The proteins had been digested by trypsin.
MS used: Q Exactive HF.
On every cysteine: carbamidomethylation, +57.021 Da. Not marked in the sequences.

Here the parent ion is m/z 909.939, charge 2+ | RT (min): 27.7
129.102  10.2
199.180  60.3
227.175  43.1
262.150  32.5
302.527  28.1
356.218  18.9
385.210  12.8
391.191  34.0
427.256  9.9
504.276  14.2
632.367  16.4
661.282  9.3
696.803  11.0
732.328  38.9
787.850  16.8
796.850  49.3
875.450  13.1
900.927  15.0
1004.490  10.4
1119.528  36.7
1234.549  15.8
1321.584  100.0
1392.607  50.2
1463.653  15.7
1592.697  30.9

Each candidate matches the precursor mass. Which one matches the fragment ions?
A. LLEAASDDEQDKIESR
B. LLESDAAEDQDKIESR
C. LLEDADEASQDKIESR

A, which is LLEAASDDEQDKIESR. b and y ions matched: 18 for A, 12 for B and 11 for C.

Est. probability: 0.99
Fragment assignments:
mz,ion
262.15,y2
391.19,y3
504.28,y4
632.37,y5
875.45,y7
1004.49,y8
1119.53,y9
1234.55,y10
1321.58,y11
1392.61,y12
696.80,y12(2+)
1463.65,y13
732.33,y13(2+)
1592.70,y14
796.85,y14(2+)
227.18,b2
356.22,b3
427.26,b4
787.85,y14-H2O(2+)
199.18,a2
900.93,p-H2O(2+)